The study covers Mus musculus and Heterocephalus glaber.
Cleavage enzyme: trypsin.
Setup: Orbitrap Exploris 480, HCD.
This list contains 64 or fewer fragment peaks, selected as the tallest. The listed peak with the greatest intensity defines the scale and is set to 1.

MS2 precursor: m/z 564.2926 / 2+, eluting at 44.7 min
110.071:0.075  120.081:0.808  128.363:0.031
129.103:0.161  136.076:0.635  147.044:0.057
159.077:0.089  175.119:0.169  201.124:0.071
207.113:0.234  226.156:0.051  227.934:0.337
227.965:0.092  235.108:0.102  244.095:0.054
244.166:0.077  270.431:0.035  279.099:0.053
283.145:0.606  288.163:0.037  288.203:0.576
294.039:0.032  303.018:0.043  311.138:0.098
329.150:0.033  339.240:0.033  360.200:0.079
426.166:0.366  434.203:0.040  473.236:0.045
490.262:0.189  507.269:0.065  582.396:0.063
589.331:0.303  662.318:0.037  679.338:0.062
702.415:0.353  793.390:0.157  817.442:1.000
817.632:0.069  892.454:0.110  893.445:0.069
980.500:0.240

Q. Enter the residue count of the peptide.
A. Length: 9 residues.

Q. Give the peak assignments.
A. 175.12 y1 +R, 288.20 y2 +L, 490.26 y4 +SD, 589.33 y5 +V, 702.42 y6 +L, 817.44 y7 +D, 980.50 y8 +Y, 311.14 b2 +FY, 426.17 b3 +D, 473.24 y4-NH3, 283.15 a2, 279.10 int(YD), 120.08 immonium F, 136.08 immonium Y

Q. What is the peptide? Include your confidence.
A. FYDLVSDLR 99%

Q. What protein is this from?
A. D-2-hydroxyglutarate dehydrogenase, mitochondrial (D2hgdh, A0AAX6S3A4, Heterocephalus glaber), residues 460 to 468 (shared; other genes: 1).

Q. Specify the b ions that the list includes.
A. b2 and b3.

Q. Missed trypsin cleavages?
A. None.